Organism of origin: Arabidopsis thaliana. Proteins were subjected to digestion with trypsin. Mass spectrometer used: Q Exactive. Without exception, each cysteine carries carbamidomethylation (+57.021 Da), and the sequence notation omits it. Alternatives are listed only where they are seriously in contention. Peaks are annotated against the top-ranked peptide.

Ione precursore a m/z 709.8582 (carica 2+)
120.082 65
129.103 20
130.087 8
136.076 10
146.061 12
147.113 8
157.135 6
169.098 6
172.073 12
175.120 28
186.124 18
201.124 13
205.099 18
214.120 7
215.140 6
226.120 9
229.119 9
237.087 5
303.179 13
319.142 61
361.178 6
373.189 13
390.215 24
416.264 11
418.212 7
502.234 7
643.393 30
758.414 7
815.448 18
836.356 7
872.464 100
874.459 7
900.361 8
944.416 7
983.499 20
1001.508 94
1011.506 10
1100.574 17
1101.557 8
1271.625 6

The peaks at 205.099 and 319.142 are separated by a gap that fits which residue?
Gap of 114.043 observed, consistent with residue mass 114.043 for asparagine (N).

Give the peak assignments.
175.120 [y1] | 303.179 [y2] | 416.264 [y3] | 643.393 [y5] | 758.414 [y6] | 815.448 [y7] | 872.464 [y8] | 1001.508 [y9] | 1100.574 [y10] | 205.099 [b2] | 319.142 [b3] | 418.212 [b4] | 983.499 [y9-H2O] | 390.215 [a4] | 172.073 [GN internal] | 186.124 [NV-CO internal] | 201.124 [VE-CO internal] | 214.120 [NV internal] | 229.119 [VE internal] | 120.082 [Imm-F]

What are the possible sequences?
FGNVEGGDNLLQR
Confidence: very strong, 99%
Next best: none

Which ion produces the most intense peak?
m/z 872.464 = y8; the last 8 residues (GGDNLLQR), charge 1+.

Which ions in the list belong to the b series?
b2, b3 and b4.